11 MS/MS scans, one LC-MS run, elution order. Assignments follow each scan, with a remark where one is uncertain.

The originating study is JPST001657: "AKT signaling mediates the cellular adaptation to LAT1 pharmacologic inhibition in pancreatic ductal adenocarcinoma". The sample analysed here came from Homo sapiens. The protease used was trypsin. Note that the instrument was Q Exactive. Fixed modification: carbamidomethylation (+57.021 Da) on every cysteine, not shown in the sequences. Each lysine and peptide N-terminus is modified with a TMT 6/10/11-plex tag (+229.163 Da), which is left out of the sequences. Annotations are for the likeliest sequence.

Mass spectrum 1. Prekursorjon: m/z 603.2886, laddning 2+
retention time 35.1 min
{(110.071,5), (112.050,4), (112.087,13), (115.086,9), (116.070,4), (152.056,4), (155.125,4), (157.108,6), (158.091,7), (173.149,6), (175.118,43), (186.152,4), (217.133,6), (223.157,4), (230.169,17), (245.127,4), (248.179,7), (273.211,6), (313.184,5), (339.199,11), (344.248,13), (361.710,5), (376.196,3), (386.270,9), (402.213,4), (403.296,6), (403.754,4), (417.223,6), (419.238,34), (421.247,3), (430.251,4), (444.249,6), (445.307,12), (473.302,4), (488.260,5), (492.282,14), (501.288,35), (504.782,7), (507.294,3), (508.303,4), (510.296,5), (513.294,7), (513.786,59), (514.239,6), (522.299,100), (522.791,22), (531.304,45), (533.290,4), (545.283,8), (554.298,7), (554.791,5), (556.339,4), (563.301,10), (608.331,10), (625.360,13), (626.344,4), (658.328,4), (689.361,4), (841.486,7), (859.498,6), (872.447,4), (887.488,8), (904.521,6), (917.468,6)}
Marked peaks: y1 = 175.12, y3 = 419.24, tag ion = 230.17, R-17 immonium = 112.09, a2 = 445.31, b1 = 386.27, precursor-98(2+) = 554.30, y1-17 = 158.09, y1-18 = 157.11, y4-98 = 488.26, b4-98 = 689.36, y3-17 = 402.21, b3-64 = 556.34, b2 = 473.30
Ranking:
1) RSM(+15.99)S(+79.97)PFR, probability 98%
Precursor mass error: -0.0 ppm
Measured neutral mass: 1204.563 Da

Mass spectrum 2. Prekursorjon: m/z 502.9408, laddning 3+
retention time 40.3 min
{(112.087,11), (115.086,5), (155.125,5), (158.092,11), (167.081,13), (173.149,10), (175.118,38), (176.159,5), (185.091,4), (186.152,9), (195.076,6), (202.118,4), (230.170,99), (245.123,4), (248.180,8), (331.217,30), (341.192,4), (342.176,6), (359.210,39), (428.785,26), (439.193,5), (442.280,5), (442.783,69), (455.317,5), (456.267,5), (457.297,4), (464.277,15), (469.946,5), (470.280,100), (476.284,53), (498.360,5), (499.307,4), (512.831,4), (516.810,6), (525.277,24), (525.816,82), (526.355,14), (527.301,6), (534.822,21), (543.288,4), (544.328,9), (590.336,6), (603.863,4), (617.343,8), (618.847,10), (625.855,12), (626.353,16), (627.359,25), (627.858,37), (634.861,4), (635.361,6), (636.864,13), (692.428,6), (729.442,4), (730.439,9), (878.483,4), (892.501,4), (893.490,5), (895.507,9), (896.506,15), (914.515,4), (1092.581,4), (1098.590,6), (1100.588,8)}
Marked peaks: precursor-98(3+) = 470.28, tag ion = 230.17, b6-98(2+) = 525.82, b4(2+) = 442.78, b1 = 359.21, y1 = 175.12, a1 = 331.22, y5-98 = 525.28, PAK internal = 526.36, PS-18 internal = 167.08, R-17 immonium = 112.09, y1-17 = 158.09, b3 = 527.30, y3-17 = 342.18, KP internal = 455.32, b2 = 456.27, y3-18 = 341.19, a3 = 499.31, y2-17 = 245.12, PS internal = 185.09
Ranking:
1) EPAKPS(+79.97)PSR, probability 85%
2) EPAKPSPS(+79.97)R, probability 10%
Precursor mass error: -0.2 ppm
Measured neutral mass: 1505.801 Da

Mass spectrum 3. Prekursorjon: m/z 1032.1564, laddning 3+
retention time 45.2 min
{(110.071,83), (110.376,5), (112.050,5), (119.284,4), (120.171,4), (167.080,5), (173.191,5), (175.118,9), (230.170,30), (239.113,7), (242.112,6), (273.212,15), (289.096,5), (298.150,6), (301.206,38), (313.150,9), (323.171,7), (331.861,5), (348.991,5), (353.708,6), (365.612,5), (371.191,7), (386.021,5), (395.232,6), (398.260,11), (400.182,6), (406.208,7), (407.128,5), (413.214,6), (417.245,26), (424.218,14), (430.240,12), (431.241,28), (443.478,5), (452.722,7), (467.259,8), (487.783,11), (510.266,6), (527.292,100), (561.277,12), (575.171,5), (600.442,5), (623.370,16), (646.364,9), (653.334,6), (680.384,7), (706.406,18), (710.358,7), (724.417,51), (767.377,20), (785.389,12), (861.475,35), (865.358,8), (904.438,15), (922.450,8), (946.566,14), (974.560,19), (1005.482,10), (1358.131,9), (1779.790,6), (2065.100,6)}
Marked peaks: y5 = 527.29, H immonium = 110.07, b5 = 724.42, b1 = 301.21, b6 = 861.48, tag ion = 230.17, b6(2+) = 431.24, y9-98 = 767.38, b7 = 974.56, b5-18 = 706.41, b4 = 623.37, a1 = 273.21, y10-98 = 904.44, PPQT internal = 424.22, a7 = 946.57, y4 = 430.24, PPQTH internal = 561.28, b7(2+) = 487.78, b2 = 398.26, y11-98 = 1005.48, y1 = 175.12, PSGA internal = 313.15, y9 = 865.36, y8-98 = 710.36, y10-98(2+) = 452.72, PPQ internal = 323.17, TH internal = 239.11, y7-98 = 653.33, PSGAS internal = 400.18, y4-17 = 413.21, PSG internal = 242.11, y5-17 = 510.27
Ranking:
1) APPQTHLPSGASSGTGSASATHGGGS(+79.97)PPGTR, probability 90%
Precursor mass error: +0.2 ppm
Measured neutral mass: 3093.447 Da

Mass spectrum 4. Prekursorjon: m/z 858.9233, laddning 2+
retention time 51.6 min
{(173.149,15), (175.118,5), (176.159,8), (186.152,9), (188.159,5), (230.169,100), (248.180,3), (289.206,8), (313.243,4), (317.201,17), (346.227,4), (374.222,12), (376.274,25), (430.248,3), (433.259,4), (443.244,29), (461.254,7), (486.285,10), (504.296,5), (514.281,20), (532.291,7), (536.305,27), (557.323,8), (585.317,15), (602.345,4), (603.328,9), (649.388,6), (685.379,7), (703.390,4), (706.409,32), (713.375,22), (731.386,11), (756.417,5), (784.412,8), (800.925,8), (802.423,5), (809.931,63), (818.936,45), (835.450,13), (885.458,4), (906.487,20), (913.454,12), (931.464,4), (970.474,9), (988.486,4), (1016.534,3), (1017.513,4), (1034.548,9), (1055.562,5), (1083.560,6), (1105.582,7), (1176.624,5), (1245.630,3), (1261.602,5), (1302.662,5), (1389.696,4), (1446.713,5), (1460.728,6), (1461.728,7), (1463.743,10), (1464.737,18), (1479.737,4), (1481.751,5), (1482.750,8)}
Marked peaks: tag ion = 230.17, precursor-98(2+) = 809.93, y4 = 706.41, b3-98 = 443.24, y2 = 536.31, y1 = 376.27, b6-98 = 713.38, b4-98 = 514.28, y6 = 906.49, b1 = 317.20, b5-98 = 585.32, y5 = 835.45, b2 = 374.22, b8-98 = 913.45, y7 = 1034.55, b9-98 = 970.47, a1 = 289.21, b7-98 = 784.41, y8 = 1105.58, y3 = 649.39, b10-98 = 1083.56, y9 = 1176.62, y11-98 = 1302.66, a2 = 346.23, y7-17 = 1017.51, y7-18 = 1016.53, y10-98 = 1245.63
Ranking:
1) SGS(+79.97)AAQAEGLCK, probability 99%
Precursor mass error: +0.1 ppm
Measured neutral mass: 1715.832 Da

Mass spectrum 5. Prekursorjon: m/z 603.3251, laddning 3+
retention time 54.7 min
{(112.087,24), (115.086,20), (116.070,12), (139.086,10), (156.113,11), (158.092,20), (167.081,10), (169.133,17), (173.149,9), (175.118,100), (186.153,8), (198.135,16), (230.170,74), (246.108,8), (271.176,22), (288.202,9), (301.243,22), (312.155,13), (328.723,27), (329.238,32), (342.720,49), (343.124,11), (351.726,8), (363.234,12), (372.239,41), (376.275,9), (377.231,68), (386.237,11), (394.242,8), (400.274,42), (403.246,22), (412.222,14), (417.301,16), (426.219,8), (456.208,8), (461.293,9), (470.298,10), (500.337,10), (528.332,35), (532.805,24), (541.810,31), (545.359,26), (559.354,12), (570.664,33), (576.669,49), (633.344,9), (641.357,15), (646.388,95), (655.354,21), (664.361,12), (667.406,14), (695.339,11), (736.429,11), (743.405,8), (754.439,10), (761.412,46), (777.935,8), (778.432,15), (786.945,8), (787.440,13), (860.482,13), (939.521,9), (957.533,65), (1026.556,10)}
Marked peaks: y1 = 175.12, y6 = 646.39, tag ion = 230.17, b5-98(2+) = 377.23, y9 = 957.53, b4(2+) = 342.72, y7 = 761.41, b2 = 400.27, b3 = 528.33, precursor-98(3+) = 570.66, b1 = 329.24, b8-98(2+) = 532.81, R-17 immonium = 112.09, y2-17 = 271.18, a1 = 301.24, b11-98(2+) = 655.35, y1-17 = 158.09, b4-17 = 667.41, PVD internal = 312.16, y8 = 860.48, y5 = 559.35, b11-18(2+) = 695.34, a3 = 500.34, y10-98 = 1026.56, y9-18 = 939.52, y2 = 288.20, b5(2+) = 426.22, SGT internal = 246.11, PVDSG internal = 456.21, y7-18 = 743.41
Ranking:
1) VAQRS(+79.97)PVDSGTILR, probability 99%
Precursor mass error: -1.2 ppm
Measured neutral mass: 1806.953 Da

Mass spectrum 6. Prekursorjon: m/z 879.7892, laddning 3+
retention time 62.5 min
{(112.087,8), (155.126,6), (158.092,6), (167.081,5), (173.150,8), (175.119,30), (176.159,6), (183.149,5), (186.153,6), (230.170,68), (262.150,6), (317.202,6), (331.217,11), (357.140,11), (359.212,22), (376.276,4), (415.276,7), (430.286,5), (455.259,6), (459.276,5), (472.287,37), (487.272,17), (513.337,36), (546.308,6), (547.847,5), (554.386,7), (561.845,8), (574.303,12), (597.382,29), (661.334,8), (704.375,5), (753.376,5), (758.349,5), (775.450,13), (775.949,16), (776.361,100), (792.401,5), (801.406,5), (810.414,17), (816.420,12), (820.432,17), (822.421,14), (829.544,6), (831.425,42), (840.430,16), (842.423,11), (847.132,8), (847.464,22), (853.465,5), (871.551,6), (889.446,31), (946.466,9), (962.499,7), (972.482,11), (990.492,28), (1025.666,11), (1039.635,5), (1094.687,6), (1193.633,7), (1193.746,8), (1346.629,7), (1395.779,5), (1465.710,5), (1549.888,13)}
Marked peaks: b5 = 776.36, tag ion = 230.17, y4 = 472.29, y7(2+) = 513.34, b6 = 889.45, y1 = 175.12, y9-98(2+) = 597.38, b7 = 990.49, b1 = 359.21, precursor-98(3+) isotope = 847.46, b2 = 487.27, y13-98(2+) isotope = 775.95, y13-98(2+) = 775.45, y13-98 = 1549.89, b3 = 574.30, a1 = 331.22, PSGD internal = 357.14, y7 = 1025.67, b7-18 = 972.48, b4 = 661.33, precursor-98(3+) = 847.13, R-17 immonium = 112.09, y9-98 = 1193.75, b11 = 1346.63, a7 = 962.50, y5(2+) = 415.28, PVK internal = 554.39, y5 = 829.54, y4-17 = 455.26, y1-17 = 158.09, y8-98 = 1094.69, y2 = 262.15, a3 = 546.31, a2 = 459.28, b5-18 = 758.35, y8-98(2+) = 547.85
Ranking:
1) EQSSDLTPSGDVS(+79.97)PVKPLSR, probability 99%
Precursor mass error: -0.2 ppm
Measured neutral mass: 2636.346 Da

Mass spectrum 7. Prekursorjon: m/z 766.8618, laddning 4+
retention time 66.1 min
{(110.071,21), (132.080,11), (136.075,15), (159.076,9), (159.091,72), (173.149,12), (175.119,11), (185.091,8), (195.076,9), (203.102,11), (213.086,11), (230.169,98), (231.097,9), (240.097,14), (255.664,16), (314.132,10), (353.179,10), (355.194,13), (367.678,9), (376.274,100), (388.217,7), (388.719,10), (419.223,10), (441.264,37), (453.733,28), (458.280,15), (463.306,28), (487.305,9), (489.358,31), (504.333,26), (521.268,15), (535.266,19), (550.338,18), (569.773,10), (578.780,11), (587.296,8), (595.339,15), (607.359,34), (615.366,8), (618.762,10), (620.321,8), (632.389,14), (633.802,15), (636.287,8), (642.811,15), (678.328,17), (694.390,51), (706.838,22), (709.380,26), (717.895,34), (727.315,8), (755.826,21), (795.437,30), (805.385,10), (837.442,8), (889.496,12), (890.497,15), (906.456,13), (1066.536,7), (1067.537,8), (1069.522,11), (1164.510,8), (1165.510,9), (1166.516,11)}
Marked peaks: y1 = 376.27, tag ion = 230.17, W immonium = 159.09, y5 = 694.39, y4 = 607.36, y6 = 795.44, b6-98(2+) = 453.73, y2 = 463.31, b4 = 709.38, b11-98(2+) = 706.84, H immonium = 110.07, b11(2+) = 755.83, b7-98(2+) = 535.27, y3 = 550.34, b10-98(2+) = 678.33, b3 = 595.34, b9-98(2+) = 642.81, b2 = 458.28, Y immonium = 136.08, b6-98 = 906.46, b4(2+) = 355.19, TE-28 internal = 203.10, b8-98(2+) = 578.78, b7-98 = 1069.52, TE-18 internal = 213.09, b5(2+) = 419.22, b8-18(2+) = 618.76, TE internal = 231.10, b10(2+) = 727.32, b5 = 837.44
Ranking:
1) VEHNQS(+79.97)YSQAGITETEWTSGSSK, probability 98%
Precursor mass error: -1.5 ppm
Measured neutral mass: 3063.418 Da

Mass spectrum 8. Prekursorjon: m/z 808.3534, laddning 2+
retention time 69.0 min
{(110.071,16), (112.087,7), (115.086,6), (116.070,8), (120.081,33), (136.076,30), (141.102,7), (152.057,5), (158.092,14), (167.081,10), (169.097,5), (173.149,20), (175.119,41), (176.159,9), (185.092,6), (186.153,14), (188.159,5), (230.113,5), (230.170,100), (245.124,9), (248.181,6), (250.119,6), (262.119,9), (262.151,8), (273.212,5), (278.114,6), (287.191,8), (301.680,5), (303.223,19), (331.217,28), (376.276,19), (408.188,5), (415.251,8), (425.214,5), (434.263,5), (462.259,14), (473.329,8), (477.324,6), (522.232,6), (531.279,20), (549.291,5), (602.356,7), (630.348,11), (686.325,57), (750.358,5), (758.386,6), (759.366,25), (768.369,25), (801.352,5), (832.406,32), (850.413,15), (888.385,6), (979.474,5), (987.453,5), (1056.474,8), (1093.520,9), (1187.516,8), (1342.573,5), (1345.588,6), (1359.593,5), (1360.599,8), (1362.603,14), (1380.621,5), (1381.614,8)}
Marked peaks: tag ion = 230.17, y5 = 686.33, y1 = 175.12, F immonium = 120.08, b6-98 = 832.41, Y immonium = 136.08, b1 = 331.22, precursor-98(2+) = 759.37, b3-98 = 531.28, a1 = 303.22, y1-17 = 158.09, b2 = 462.26, b4-98 = 630.35, b8-98 = 1093.52, FN internal = 262.12, y2-17 = 245.12, y10-98 = 1187.52, y9-98 = 1056.47, y2 = 262.15, R-17 immonium = 112.09, NY-28 internal = 250.12, y4-17 = 522.23, y7 = 888.39, NY internal = 278.11, y8 = 987.45, b7-98 = 979.47, a2 = 434.26, y6 = 801.35, y3 = 425.21, y3-17 = 408.19
Ranking:
1) TMS(+79.97)VSDFNYSR, probability 98%
Precursor mass error: -1.8 ppm
Measured neutral mass: 1614.692 Da

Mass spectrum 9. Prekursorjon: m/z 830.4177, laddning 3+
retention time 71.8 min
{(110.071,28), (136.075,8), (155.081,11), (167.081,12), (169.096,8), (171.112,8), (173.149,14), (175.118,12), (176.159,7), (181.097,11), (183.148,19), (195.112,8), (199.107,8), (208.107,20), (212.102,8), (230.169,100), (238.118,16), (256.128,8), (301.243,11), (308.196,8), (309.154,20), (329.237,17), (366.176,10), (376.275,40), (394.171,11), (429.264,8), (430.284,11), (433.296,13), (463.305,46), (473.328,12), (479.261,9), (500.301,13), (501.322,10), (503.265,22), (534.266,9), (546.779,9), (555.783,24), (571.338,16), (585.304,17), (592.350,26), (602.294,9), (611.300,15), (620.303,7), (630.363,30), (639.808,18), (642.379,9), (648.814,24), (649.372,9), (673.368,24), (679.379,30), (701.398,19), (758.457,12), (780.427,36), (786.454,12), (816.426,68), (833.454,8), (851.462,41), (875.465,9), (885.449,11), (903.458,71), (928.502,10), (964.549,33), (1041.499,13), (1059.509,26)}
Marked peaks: tag ion = 230.17, b7 = 903.46, b6 = 816.43, y2 = 463.31, y6 = 851.46, y1 = 376.28, y5 = 780.43, y7 = 964.55, y4 = 679.38, b4 = 630.36, b9-98 = 1059.51, y3 = 592.35, b5 = 701.40, b1 = 329.24, PTG-18 internal = 238.12, a3 = 473.33, PT-18 internal = 181.10, b2 = 430.28, b7-18 = 885.45, a1 = 301.24, b3 = 501.32, a7 = 875.47, PTG internal = 256.13, PT internal = 199.11, y6-18 = 833.45, GI internal = 171.11
Ranking:
1) VTAEADSSS(+79.97)PTGILATSESK, probability 85%
2) VTAEADSS(+79.97)SPTGILATSESK, probability 10%
3) VTAEADSSSPT(+79.97)GILATSESK, probability 5%
Precursor mass error: -1.6 ppm
Measured neutral mass: 2488.231 Da

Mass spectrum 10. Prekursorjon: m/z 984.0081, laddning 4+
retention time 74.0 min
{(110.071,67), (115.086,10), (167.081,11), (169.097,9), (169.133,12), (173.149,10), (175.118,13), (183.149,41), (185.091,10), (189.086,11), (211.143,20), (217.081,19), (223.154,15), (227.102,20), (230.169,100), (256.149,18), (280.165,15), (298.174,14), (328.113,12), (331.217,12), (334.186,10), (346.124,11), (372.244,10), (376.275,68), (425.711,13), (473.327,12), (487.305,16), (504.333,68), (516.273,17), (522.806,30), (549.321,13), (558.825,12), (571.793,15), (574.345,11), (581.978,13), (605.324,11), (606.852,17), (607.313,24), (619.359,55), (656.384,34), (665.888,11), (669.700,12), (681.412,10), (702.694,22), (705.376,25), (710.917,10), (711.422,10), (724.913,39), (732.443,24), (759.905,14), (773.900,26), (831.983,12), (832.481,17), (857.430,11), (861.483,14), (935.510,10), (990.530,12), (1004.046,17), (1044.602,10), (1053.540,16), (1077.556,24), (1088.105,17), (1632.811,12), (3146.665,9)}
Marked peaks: tag ion = 230.17, y1 = 376.28, y2 = 504.33, H immonium = 110.07, y3 = 619.36, PI-28 internal = 183.15, b10-98(2+) = 724.91, b9-98(2+) = 656.38, b6-98(2+) = 522.81, b10(2+) = 773.90, b9(2+) = 705.38, y4 = 732.44, y7 = 1077.56, b7(2+) = 607.31, PI internal = 211.14, EP internal = 227.10, SE internal = 217.08, b16-98(2+) = 1004.05, b10(3+) = 516.27, b12-98(2+) isotope = 832.48, b8-98(2+) = 606.85, y2-17 = 487.31, PIS-18 internal = 280.17, b6(2+) = 571.79, y5 = 861.48, PIS internal = 298.17, SEE-18 internal = 328.11, y6 = 990.53, b12-98(2+) = 831.98, y12 = 1632.81, SE-28 internal = 189.09, SEE internal = 346.12, y13-18(2+) = 857.43, PVH internal = 334.19, b6-98 = 1044.60, b3-98(2+) = 372.24, AP internal = 169.10
Ranking:
1) KSS(+79.97)VSDAPVHITASGEPVPISEESEELDQK, probability 55%
2) KS(+79.97)SVSDAPVHITASGEPVPISEESEELDQK, probability 40%
Measured neutral mass: 3932.003 Da

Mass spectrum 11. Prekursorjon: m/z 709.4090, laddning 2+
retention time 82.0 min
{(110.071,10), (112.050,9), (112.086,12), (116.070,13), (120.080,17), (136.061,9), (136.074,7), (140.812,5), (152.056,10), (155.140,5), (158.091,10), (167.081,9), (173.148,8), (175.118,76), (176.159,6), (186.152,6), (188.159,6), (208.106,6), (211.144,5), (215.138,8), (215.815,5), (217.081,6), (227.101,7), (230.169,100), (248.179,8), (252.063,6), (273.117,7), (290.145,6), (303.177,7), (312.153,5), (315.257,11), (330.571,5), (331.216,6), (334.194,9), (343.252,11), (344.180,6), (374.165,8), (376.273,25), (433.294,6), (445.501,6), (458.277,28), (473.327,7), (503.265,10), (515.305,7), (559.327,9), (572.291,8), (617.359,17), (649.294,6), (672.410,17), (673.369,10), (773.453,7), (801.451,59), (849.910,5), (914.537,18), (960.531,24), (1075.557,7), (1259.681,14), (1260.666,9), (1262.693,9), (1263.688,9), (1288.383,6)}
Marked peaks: tag ion = 230.17, y1 = 175.12, b5 = 801.45, b2 = 458.28, y8 = 960.53, b6 = 914.54, b4 = 672.41, y5 = 617.36, R-17 immonium = 112.09, a1 = 315.26, b1 = 343.25, y1-17 = 158.09, b3 = 559.33, y3-17 = 374.17, y9 = 1075.56, y2-17 = 273.12, a5 = 773.45, TIE internal = 344.18, y2 = 290.15
Ranking:
1) IDTIEIITDR, probability 99%
Precursor mass error: +0.5 ppm
Measured neutral mass: 1416.803 Da